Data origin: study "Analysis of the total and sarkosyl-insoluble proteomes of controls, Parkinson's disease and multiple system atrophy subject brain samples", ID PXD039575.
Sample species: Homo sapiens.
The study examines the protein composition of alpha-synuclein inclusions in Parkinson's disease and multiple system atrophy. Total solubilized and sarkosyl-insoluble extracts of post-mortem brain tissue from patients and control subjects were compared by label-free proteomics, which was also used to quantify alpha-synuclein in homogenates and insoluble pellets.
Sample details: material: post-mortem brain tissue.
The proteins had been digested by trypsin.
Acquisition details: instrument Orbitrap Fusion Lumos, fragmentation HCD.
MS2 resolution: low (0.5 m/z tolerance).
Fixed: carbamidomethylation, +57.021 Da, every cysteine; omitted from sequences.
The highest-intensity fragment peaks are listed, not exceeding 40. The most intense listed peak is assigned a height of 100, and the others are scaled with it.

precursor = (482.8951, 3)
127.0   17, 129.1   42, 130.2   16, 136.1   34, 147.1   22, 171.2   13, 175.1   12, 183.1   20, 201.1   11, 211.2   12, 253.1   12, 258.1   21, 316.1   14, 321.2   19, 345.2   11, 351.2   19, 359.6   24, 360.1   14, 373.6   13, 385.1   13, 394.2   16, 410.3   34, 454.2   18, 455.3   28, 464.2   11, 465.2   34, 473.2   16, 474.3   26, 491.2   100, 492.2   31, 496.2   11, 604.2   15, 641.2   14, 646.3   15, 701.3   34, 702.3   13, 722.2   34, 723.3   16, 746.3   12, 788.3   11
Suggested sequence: HDDKYSPLPCSK
Chance of being right: 0.99
PTMs: only the fixed ones; Chemical formula: C62H95N17O21S; Intensity explained: 53%; Cleavages seen: 8 of 11; Protein match: Phospholipase A and acyltransferase 3 (PLAAT3, P53816); Protein positions: 80-91; Taxon: Homo sapiens; Precursor neutral mass: 1445.663 Da
Peaks accounted for: b2^2 = 127.0, y1-18 = 129.1, immonium Y = 136.1, y1 = 147.1, b2 = 253.1, y6^2 = 351.2, b6^2 = 373.6, y3 = 394.2, y4-18 = 473.2, y4 = 491.2, y4 M+1 = 492.2, b4 = 496.2, y5 = 604.2, b5-18 = 641.2, y11-18^2 = 646.3, y6 = 701.3, y6 M+1 = 702.3, b6 = 746.3, y7 = 788.3